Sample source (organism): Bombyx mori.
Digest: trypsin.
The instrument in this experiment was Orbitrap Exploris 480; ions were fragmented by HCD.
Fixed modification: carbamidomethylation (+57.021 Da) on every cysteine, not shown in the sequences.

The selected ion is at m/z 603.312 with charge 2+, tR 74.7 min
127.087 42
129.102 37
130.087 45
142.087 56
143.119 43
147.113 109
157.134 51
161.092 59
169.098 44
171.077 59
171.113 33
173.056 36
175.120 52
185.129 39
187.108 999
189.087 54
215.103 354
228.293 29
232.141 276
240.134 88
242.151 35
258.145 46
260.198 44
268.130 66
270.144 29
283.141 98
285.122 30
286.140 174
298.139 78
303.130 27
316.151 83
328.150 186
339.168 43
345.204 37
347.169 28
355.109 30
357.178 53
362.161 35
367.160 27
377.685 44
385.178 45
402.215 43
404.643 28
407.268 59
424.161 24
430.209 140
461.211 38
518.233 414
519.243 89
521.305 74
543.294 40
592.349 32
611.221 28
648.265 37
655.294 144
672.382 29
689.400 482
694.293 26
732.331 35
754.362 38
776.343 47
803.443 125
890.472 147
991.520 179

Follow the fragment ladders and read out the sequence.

The precursor ion at m/z 603.312 carries charge 2+, so its neutral mass is 1204.609 Da.

The y-ion series, read from the C-terminus, with a start of 19.018 (water plus a proton):
y1 147.113: +128.095 = K
y2 260.198: +113.085 = L/I
y3 407.268: +147.070 = F
y4 521.305: +114.037 = N
y5 592.349: +71.044 = A
y6 689.400: +97.051 = P
y7 803.443: +114.043 = N
y8 890.472: +87.029 = S
y9 991.520: +101.048 = T
Last y ion to whole peptide (MH+): 214.10 = a gap (could be D + V, in either order)

b-ion ladder, read starting at the N-terminus, from a single proton (1.007):
b2 215.103: +214.096 = a gap (could be D + V, in either order)
b3 316.151: +101.048 = T

Partial sequence: {214.096}TSNPANFLK. L is written for L/I.

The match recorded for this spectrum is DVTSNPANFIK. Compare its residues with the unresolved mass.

The gap of 214.096 is DV, calculated 214.095.
Peptide mass: 1204.609 Da (calculated).

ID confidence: confident
What each peak is:
- y1, 147.113
- y2, 260.198
- y3, 407.268
- y4, 521.305
- y5, 592.349
- y6, 689.400
- y6^2, 345.204
- y7, 803.443
- y8, 890.472
- y9, 991.520
- b2, 215.103
- b3, 316.151
- y1-H2O, 129.102
- y1-NH3, 130.087
- b3-H2O, 298.139
- a2, 187.108
- internal TS-CO, 161.092
- internal PA, 169.098
- internal TS-H2O, 171.077
- internal TS, 189.087
- internal NPA, 283.141
- internal TSN-H2O, 285.122
- internal TSN, 303.130
- internal PANF, 430.209
- internal PANFI, 543.294